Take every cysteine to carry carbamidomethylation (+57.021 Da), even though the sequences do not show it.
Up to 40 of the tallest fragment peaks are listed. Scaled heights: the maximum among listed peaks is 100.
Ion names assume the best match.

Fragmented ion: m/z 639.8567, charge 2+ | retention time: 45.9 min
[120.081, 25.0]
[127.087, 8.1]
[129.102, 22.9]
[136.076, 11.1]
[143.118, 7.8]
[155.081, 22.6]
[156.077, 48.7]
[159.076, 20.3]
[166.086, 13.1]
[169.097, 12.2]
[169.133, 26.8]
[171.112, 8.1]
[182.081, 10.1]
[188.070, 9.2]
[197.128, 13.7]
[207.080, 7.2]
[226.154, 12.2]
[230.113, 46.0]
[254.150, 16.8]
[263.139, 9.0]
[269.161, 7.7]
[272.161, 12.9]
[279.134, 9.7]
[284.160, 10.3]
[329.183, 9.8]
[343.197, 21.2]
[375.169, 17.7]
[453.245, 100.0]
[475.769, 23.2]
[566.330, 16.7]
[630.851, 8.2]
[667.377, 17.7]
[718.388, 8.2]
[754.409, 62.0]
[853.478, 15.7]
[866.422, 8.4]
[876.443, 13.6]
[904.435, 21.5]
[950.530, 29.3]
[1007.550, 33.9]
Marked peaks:
y(4): 453.245
y(7): 754.409
y(1): 156.077
y(10): 1007.550
y(9): 950.530
internal PV-CO: 169.133
y(9)++: 475.769
internal GP: 155.081
b(2): 159.076
y(6): 667.377
b(3)-H2O: 254.150
y(5): 566.330
y(8): 853.478
internal PV: 197.128
b(3): 272.161
internal PVS: 284.160
b(4): 329.183
parent-H2O++: 630.851
internal GL: 171.112
internal GP-CO: 127.087
internal GL-CO: 143.118
y(2): 269.161
Rank 1: TGLGPVSTLPSLH (prob. 0.99)
Formula: C57H95N15O18
Calculated mass: 1277.6980 Da
Intensity explained: 65%
Backbone bonds with an ion: 10 of 12
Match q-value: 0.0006
Protein: tRNA (34-2'-O)-methyltransferase regulator WDR6 (WDR6, Q9NNW5)
Organism: Homo sapiens

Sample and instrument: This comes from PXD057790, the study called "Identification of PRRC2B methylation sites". The biological source of the sample is Homo sapiens. Anti-HA immunoprecipitation from HEK 293T cells; S-trap digestion with chymotrypsin, reduction and alkylation, Oasis HLB cleanup; nanoAcquity nanoLC on Q Exactive Plus, DDA Top10; Proteome Discoverer search for arginine methylation. The sample: strain: HEK 293T; extract: chymotrypsin digest. The digestion used chymotrypsin. Ions fragmented via HCD.